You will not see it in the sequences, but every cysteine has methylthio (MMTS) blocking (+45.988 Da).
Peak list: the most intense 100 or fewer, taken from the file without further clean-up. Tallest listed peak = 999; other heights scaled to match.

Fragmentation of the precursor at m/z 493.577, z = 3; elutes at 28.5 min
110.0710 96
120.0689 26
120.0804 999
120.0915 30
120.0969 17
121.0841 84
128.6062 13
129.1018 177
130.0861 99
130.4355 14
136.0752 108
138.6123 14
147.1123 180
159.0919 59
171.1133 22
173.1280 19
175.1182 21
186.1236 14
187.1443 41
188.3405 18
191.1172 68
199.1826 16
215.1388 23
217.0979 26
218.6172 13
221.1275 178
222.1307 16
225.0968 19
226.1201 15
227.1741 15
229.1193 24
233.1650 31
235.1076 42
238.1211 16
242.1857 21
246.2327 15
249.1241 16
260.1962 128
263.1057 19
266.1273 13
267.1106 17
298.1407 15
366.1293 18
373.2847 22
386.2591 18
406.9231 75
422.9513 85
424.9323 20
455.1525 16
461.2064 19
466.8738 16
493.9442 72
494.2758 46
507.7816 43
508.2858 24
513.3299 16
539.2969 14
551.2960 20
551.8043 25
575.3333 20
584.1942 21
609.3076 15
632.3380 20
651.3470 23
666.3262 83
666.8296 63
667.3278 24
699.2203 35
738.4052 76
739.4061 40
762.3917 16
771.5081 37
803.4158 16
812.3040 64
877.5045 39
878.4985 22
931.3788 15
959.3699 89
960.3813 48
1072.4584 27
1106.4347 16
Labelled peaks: 147.11: y1 +K, 260.20: y2 +L, 373.28: y3 +I, 187.14: y3++, 877.50: y7, 507.78: y8++ +H, 551.30: y9++ +S, 666.33: y11++ +DD, 263.11: b2 +FD, 366.13: b6++, 959.37: b8 +DL, 1106.43: b9 +F, 129.10: y1-H2O, 130.09: y1-NH3, 242.19: y2-H2O, 235.11: a2, 931.38: a8, 225.10: internal SH, 227.17: internal IL, 229.12: internal DL, 455.15: internal DDSH, 110.07: imm. H, 120.08: imm. F, 121.08: imm. F isotope, 508.29: y8++ isotope, 666.83: y11++ isotope, 667.33: y11++ 2nd isotope, 960.38: b8 isotope
Sequence: FDDSHEDLFILK
Confidence: secure, 99%
Mods: none; Theoretical neutral mass: 1477.7089 Da; Explained intensity: 59%

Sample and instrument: For digestion, trypsin was used. Spectra were recorded on Orbitrap Exploris 480 using HCD fragmentation.